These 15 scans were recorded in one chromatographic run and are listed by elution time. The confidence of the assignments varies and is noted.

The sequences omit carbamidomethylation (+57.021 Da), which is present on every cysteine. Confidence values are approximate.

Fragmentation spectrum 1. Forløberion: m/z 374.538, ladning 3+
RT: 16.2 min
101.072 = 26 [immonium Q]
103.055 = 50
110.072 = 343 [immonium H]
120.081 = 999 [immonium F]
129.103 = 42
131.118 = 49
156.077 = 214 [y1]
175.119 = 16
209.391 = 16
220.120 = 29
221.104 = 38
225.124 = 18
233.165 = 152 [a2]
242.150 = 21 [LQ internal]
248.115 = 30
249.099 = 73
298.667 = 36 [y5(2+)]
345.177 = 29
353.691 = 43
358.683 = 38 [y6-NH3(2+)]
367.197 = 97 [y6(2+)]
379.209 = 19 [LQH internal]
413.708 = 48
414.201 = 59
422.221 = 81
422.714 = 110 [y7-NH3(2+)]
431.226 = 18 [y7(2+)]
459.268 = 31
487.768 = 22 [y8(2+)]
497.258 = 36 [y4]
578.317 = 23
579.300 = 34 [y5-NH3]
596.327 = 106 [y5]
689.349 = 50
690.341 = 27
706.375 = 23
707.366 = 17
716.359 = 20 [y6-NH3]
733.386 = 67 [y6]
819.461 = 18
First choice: FLQHVRANH (prob. 99%)

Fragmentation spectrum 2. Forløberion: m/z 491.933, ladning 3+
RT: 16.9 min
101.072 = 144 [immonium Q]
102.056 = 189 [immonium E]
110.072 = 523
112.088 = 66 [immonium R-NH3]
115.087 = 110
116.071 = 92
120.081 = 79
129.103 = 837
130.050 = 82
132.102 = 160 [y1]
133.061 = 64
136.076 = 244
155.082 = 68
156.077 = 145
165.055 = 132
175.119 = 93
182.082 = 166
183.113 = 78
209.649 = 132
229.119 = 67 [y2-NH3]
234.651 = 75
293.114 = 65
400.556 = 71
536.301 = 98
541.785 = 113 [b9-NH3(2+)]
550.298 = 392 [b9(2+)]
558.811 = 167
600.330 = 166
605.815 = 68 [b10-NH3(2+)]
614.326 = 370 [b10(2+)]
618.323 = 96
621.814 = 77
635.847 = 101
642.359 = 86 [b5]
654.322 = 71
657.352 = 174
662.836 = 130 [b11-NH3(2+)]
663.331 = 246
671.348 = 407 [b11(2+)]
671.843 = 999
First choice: KREVEARTEQNL as its M+1 isotope (prob. 90%)

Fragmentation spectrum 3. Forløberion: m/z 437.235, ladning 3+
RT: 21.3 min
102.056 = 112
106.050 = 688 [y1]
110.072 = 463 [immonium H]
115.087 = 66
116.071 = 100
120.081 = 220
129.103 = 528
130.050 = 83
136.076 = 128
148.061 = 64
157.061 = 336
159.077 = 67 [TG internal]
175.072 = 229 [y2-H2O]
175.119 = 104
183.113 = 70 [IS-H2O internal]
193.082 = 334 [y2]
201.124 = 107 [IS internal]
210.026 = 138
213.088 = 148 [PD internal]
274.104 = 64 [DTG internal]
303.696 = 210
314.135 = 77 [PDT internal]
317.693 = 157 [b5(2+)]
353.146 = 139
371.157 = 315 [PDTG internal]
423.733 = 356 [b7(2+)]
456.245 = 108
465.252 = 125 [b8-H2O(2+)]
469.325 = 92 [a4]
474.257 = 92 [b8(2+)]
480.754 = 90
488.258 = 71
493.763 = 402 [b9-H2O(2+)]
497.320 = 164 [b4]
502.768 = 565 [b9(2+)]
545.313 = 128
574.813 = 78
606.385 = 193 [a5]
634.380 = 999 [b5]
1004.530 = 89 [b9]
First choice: LRQVHPDTGISS (prob. 99%)

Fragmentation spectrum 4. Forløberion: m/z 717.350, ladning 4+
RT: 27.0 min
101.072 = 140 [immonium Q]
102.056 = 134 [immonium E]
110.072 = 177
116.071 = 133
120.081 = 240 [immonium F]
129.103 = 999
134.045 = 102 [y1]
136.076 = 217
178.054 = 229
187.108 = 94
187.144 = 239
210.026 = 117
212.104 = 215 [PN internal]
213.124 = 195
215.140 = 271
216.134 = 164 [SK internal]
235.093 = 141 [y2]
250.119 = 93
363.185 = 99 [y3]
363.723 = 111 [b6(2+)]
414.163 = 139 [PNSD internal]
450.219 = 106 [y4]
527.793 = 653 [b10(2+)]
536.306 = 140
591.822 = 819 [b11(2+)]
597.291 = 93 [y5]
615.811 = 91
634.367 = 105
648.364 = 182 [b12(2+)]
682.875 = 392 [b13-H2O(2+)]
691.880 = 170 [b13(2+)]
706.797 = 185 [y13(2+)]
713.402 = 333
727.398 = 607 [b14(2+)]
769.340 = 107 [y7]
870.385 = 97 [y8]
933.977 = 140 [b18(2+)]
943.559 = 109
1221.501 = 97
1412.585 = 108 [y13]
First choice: KRRAVDAAADQISAPNSDETGDFSKTD as its M+1 isotope (prob. 99%)

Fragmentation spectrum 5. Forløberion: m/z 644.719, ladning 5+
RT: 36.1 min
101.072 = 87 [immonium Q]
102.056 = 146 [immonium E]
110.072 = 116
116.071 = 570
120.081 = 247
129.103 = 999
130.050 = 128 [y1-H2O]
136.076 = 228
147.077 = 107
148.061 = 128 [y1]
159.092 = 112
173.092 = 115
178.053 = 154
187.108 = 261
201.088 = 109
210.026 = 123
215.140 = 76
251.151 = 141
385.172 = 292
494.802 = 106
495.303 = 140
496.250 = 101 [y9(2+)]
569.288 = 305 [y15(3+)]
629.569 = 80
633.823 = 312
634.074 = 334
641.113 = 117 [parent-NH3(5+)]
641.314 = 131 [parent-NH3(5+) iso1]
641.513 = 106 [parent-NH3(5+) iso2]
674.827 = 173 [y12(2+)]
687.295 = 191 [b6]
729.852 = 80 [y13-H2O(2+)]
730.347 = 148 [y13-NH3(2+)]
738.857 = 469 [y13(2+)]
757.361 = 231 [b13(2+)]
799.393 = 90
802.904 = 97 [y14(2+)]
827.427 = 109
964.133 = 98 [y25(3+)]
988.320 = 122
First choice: KAENEDIRAELEDTKQELDRQSRASASE as its M+1 isotope (prob. 90%)

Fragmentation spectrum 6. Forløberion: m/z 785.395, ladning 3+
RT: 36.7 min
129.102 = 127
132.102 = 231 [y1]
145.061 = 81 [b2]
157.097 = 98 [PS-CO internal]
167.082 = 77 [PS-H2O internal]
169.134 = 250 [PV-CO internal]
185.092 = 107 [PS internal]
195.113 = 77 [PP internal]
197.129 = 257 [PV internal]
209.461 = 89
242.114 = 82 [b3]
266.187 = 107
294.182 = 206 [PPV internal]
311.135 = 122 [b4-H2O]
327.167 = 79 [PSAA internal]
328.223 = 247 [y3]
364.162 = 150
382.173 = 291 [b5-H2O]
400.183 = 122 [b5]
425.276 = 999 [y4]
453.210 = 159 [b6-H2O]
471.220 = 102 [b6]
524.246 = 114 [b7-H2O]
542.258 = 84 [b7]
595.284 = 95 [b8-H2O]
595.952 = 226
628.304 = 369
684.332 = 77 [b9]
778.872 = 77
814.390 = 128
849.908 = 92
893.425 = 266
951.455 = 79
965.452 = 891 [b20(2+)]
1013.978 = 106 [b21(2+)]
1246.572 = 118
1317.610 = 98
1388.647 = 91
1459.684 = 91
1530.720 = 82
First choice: SGPSAAAAAGEKVDRPDGYEPPVL (prob. 90%)

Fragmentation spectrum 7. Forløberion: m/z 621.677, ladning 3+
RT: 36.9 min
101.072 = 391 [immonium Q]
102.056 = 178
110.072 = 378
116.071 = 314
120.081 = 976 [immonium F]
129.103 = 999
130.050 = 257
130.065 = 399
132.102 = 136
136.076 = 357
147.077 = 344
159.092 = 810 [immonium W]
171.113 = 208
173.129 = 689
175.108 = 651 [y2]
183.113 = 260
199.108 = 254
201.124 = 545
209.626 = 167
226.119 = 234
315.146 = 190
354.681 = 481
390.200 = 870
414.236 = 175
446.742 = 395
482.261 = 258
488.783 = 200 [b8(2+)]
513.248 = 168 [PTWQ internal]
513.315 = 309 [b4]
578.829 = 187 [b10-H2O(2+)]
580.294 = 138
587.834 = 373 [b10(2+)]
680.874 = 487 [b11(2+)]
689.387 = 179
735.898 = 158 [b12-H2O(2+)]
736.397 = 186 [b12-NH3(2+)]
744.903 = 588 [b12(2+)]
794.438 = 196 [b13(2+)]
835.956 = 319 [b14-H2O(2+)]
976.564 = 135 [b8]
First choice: KRLDSKFTPTWQVTVG (prob. 90%)

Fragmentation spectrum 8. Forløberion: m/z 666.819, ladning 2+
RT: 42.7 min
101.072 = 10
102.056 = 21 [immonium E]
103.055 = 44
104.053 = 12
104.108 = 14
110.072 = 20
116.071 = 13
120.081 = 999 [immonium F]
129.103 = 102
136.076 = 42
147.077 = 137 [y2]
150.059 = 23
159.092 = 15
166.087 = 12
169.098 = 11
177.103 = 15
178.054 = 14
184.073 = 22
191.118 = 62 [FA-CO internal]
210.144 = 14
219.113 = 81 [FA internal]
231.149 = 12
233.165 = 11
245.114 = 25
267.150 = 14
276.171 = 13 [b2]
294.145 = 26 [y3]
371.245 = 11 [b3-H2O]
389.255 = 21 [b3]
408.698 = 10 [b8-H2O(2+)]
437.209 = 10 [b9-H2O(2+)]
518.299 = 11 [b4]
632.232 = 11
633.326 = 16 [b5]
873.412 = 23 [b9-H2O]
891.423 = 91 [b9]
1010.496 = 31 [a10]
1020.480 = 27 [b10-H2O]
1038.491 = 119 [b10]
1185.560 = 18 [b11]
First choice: KFIEDGGSGFFAG as its M+1 isotope (prob. 99%)

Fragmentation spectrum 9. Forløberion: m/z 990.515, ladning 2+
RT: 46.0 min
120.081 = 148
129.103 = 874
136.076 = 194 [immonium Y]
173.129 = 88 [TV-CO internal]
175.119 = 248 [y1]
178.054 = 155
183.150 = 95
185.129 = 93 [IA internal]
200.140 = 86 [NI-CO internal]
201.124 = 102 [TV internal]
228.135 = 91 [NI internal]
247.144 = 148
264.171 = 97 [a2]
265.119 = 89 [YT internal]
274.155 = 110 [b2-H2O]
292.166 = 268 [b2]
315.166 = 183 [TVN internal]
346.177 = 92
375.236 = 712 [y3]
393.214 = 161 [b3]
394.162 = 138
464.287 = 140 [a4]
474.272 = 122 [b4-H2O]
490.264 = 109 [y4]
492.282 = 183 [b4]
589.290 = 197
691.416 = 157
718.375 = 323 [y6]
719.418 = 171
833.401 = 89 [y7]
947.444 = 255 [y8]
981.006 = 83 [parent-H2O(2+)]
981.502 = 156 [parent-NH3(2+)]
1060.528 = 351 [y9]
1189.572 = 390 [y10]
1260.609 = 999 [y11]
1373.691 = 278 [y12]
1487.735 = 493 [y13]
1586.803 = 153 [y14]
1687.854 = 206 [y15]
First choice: KYTVNIAELNDEVDSLR as its M+1 isotope (prob. 99%)

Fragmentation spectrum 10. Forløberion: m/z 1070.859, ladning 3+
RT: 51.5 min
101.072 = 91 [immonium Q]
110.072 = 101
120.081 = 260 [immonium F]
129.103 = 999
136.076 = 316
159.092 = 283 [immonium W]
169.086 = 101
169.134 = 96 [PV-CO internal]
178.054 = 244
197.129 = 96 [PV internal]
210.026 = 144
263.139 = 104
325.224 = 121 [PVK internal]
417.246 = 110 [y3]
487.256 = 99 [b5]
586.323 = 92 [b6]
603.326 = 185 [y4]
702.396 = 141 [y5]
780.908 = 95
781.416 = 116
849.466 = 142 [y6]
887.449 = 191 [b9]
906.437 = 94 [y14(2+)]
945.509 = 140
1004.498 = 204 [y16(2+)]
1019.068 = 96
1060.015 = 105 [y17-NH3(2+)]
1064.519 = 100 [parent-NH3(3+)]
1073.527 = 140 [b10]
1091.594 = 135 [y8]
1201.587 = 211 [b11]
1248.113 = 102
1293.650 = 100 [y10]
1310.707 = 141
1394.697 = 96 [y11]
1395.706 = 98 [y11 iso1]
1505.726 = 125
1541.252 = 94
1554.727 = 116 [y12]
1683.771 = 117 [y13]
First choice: KAASEVETAWQPVKECTSDELFVWRIE as its M+2 isotope (prob. 55%) / KAASEVETAWQ(+0.98)PVKECTSDELFVWRIE as its M+1 isotope (prob. 40%)
Deamidation and a 13C precursor both add about 1 Da.

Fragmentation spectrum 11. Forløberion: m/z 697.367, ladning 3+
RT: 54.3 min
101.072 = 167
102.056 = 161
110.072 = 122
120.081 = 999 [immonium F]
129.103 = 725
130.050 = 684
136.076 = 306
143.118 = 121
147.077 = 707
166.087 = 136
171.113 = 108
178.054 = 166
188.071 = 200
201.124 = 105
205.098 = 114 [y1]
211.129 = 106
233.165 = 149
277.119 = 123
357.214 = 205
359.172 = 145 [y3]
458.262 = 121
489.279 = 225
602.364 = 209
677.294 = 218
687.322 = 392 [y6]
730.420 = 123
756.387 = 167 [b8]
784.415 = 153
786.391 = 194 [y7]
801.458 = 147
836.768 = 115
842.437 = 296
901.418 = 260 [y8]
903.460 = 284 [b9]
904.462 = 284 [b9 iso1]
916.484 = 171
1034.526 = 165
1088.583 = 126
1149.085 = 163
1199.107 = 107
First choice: KGLGDDVAFLAVDVGDRPGW as its M+3 isotope (prob. 90%)

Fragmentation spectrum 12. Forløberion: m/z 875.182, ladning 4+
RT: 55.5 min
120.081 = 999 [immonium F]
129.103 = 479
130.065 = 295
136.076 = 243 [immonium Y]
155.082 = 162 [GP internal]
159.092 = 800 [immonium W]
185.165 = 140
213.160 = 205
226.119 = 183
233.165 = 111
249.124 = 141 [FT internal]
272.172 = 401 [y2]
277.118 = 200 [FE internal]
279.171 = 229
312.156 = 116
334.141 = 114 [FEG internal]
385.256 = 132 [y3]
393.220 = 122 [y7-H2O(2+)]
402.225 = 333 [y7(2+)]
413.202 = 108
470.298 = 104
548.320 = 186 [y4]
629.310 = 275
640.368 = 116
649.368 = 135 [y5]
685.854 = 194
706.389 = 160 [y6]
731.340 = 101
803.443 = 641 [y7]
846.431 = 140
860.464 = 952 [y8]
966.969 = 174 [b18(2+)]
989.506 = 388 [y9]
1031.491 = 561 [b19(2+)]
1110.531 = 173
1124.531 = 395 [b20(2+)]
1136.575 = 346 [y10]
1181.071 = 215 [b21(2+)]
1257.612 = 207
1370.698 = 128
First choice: KAQLDFTDEADVTRVAGDEWLFEGPGTYLPR as its M+1 isotope (prob. 90%)

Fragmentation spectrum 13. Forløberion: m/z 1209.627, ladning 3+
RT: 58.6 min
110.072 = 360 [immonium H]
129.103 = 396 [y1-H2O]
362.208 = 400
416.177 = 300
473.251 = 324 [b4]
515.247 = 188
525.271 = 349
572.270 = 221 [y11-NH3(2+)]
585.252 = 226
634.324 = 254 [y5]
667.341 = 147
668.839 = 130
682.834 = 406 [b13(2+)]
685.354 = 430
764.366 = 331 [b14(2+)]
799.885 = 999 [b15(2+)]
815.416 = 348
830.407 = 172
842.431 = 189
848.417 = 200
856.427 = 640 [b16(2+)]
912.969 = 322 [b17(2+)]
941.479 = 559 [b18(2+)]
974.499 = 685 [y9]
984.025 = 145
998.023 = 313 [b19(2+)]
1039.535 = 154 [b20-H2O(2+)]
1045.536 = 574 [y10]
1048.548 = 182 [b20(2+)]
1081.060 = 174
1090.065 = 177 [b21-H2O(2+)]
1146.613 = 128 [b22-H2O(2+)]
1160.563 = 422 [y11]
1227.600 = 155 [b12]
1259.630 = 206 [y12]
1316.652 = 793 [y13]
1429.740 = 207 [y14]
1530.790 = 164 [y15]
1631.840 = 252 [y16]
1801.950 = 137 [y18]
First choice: KASWPLDDAATAHYALLGLTTLGVDAPSGVCEVVK as its M+1 isotope (prob. 99%)

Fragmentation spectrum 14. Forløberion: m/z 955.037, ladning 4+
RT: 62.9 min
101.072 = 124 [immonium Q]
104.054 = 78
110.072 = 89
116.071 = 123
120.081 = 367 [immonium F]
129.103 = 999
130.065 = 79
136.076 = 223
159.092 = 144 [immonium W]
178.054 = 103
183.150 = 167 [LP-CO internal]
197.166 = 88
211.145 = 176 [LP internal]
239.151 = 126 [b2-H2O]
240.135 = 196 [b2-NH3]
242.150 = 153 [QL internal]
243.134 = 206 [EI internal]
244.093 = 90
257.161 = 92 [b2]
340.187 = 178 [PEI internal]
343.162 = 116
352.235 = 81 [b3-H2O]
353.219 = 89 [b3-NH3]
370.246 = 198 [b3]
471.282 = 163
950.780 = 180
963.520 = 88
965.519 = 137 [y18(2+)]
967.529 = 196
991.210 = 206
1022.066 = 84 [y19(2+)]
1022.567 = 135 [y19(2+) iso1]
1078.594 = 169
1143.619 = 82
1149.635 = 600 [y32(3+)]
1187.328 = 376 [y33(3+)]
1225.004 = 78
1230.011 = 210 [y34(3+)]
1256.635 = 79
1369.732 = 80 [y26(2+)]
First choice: KQLPAVRWVGGPEIELIAIATGGRIVPRFEELTAE as its M+1 isotope (prob. 60%)

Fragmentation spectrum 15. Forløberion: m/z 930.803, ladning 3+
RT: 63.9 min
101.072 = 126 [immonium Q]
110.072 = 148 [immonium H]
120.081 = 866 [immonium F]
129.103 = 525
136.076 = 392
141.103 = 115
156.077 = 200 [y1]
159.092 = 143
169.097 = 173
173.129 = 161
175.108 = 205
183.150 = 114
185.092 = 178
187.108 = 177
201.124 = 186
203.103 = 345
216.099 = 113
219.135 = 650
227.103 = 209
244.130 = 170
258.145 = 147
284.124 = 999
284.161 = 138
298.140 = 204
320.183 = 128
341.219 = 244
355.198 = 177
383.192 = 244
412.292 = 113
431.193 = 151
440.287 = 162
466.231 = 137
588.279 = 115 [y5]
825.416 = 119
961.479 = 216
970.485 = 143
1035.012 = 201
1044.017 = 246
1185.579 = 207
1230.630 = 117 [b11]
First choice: KLSDPQITAFEPEAFGNLIEGLDFH as its M+2 isotope (prob. 35%) / VTLTCRAVGNERPTINWRCNWGK as its M+2 isotope (prob. 20%)
More than one peptide fits the precursor and some of the fragments.

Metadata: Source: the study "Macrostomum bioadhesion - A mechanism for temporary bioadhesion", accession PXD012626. Organism(s): Macrostomum lignano. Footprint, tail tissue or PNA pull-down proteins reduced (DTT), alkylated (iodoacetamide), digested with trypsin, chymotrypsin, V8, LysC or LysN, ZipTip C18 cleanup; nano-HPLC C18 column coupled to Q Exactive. Sample details: strain: DV1; material: tail tissue; extract: deglycosylated. The protease here was Lys-N. Fragmentation by HCD; spectra measured on Q Exactive.